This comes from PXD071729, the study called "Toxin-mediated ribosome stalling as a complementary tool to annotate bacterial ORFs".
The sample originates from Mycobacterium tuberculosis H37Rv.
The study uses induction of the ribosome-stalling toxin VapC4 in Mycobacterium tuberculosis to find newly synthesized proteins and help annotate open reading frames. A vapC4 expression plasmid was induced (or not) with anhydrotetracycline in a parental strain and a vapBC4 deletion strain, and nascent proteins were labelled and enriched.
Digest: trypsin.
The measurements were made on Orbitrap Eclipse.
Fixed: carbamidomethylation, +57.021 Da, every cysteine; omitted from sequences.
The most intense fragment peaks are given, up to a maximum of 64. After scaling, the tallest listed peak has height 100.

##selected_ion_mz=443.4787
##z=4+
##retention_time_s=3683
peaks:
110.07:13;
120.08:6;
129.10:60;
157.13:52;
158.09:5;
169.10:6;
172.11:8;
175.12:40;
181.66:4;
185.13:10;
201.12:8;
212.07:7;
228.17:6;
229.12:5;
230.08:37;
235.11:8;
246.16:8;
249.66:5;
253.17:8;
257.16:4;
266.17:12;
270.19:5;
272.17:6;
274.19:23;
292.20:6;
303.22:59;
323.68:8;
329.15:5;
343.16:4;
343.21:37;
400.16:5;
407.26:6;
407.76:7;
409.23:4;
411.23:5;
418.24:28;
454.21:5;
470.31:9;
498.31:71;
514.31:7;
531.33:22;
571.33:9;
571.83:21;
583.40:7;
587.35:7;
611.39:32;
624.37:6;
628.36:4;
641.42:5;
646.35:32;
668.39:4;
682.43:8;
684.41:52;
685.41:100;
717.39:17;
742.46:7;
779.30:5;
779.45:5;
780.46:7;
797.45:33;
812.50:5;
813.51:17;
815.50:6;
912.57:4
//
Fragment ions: 175.12 is y1 +R | 246.16 is y2 +A | 343.21 is y3 +P | 172.11 is y3^2 | 641.42 is y6 +GLK | 742.46 is y7 +T | 400.16 is b3 +DFH | 779.30 is b6 +TYD | 158.09 is y1-NH3 | 235.11 is a2 | 110.07 is H immonium | 120.08 is F immonium
Candidates, best first:
1. DFHTYDHLTGLKPAR 0.90
PTMs: none | Error: +0.4 ppm | Intensity explained: 14% | Bonds covered: 7 of 14 | Residues the ladder does not order: D1-H3, T4-D6, H7-L8, G10-K12